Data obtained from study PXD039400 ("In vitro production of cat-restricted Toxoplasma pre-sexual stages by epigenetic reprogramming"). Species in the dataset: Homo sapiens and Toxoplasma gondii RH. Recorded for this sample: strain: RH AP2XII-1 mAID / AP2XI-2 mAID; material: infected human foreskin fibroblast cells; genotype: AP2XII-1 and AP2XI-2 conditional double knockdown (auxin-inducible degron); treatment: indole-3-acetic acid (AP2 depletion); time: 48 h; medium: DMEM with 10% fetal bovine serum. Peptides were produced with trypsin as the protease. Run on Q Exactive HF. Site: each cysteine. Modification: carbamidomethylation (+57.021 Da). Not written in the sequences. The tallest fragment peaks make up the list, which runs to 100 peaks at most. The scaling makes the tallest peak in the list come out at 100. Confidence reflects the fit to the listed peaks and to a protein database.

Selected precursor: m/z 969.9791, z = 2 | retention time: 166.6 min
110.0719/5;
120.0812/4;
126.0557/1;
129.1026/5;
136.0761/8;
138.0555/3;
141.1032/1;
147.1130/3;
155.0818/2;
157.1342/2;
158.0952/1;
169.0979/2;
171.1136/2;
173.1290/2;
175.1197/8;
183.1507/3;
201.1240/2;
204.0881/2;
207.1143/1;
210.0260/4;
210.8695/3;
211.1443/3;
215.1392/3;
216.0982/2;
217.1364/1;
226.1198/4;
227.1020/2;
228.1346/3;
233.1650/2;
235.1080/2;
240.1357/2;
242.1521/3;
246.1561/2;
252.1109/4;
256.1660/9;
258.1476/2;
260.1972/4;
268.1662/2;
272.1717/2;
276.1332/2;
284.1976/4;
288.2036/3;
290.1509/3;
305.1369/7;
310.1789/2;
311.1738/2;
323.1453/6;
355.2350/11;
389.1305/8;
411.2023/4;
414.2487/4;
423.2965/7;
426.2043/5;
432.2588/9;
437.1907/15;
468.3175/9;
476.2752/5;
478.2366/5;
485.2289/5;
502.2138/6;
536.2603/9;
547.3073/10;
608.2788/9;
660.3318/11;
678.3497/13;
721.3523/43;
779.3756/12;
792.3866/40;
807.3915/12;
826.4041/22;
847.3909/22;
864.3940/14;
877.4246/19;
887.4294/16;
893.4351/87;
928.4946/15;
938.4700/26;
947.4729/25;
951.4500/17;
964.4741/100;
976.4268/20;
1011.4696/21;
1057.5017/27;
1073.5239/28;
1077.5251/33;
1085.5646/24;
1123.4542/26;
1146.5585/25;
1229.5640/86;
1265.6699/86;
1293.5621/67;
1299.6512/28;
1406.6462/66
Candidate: NAHNVEQAFHIMASEIK [0.90]
PTMs: none
Elemental formula: C84H131N25O26S
Calculated monoisotopic mass: 1937.9418 Da
Matched intensity: 13%
Bond coverage: 11 of 16
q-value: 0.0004
Measured neutral mass: 1937.944 Da
Stretches of unproven order: N1-A2, E6-A8, H10-I11, S14-E15
Fragment assignments: 147.1130 = y1+ | 260.1972 = y2+ | 476.2752 = y4+ | 547.3073 = y5+ | 678.3497 = y6+ | 928.4946 = y8+ | 877.4246 = y15++ | 323.1453 = b3+ | 437.1907 = b4+ | 536.2603 = b5+ | 864.3940 = b8+ | 1011.4696 = b9+ | 129.1026 = y1-H2O+ | 660.3318 = y6-H2O+ | 305.1369 = b3-H2O+ | 158.0952 = a2+ | 110.0719 = imm H | 120.0812 = imm F